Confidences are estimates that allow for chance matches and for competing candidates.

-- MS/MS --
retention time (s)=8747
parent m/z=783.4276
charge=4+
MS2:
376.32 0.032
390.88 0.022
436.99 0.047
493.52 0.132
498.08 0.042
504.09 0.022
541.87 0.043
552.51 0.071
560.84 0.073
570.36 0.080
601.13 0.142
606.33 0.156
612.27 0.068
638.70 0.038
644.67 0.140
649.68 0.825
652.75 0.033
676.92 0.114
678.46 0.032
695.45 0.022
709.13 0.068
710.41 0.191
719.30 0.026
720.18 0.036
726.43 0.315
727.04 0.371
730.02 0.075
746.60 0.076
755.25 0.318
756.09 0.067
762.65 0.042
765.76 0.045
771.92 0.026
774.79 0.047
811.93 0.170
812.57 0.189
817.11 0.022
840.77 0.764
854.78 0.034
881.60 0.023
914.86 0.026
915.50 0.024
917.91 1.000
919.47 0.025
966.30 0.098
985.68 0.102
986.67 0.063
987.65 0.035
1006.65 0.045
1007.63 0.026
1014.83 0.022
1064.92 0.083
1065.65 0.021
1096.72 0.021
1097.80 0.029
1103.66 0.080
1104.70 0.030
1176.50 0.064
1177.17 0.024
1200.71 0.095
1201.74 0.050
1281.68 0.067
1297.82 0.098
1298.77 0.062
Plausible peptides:
* [TMT6plex]-YITAHGLPPTASALGPGPPPPEPLPGSGPR 0.90
Calculated monoisotopic mass: 3129.6814 Da; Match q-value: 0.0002; Protein match: Vacuolar protein sorting-associated protein 72 homolog (VPS72, Q15906); Measured neutral mass: 3129.681 Da; Order not shown by the fragments: Y1-A4, H5-L7, P9-L14, P16-G17, P21-E22, P23-L24, P25-R30
Annotated peaks: b17^2+ = 917.91; y13^2+ = 649.68; b15^2+ = 840.77; y16^2+ = 755.25; y15^2+ = 726.43; b14^2+ or y17^2+ = 811.93; y12^2+ = 601.13; b7^2+ = 493.52; b7 = 985.68; y13 = 1297.82; b18^2+ = 966.30; y12 = 1200.71; y11 = 1103.66; y6 = 570.36; b7 M+1 = 986.67; y13 M+1 = 1298.77; y12 M+1 = 1201.74; y10 = 1006.65; b8^2+ = 541.87; b4 = 678.46; y11 M+1 = 1104.70; y10 M+1 = 1007.63; y8^2+ = 390.88; b19^2+ = 1014.83

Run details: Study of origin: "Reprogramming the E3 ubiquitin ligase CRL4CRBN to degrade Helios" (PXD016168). Material from Homo sapiens was analysed. Experimental condition: run type: fraction series; strain: Jurkat; material: cells; health: T-cell acute lymphoblastic leukemia cell line; time: 4 hours; tmt channels: vehicle (DMSO) x3, ALV1 1 µM, ALV2 1 µM; fraction: 16. Cleavage enzyme: trypsin. The instrument was Orbitrap Fusion Lumos, and the fragmentation method was CID. Expect fragment mass errors of up to 0.5 m/z.